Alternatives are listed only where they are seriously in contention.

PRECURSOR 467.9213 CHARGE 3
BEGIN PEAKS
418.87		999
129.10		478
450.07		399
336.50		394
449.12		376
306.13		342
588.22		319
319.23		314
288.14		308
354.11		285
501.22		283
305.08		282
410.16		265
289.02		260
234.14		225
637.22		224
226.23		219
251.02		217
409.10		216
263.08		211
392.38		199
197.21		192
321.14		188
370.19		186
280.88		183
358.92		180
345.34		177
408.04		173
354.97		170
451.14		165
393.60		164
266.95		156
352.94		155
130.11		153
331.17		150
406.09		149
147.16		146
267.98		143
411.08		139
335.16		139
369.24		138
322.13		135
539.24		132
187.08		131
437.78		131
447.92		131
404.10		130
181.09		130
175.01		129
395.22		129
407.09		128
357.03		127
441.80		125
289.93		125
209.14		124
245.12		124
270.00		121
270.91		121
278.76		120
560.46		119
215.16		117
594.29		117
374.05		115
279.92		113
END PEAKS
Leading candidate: KPKPS[+79.9663]PVSPVASK
Match confidence: likely
Lower-ranked matches: KPKPSPVS[+79.9663]PVASK, long shot
Too few site-determining ions to place the modification firmly.
Organism: Mus musculus
Interpreted peaks for the first candidate: 129.10: y1-H2O, 234.14: y2, 305.08: y3, 354.11: b3, 404.10: y4, 501.22: y5, 588.22: y6, 637.22: y12(2+)

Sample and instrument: organism=Mus musculus. Conditions of this sample: material: endothelial cells; extract: phosphopeptide enrichment, Fe-NTA. The spectra were recorded on Orbitrap Fusion Lumos. Fragment tolerance: 0.5 m/z.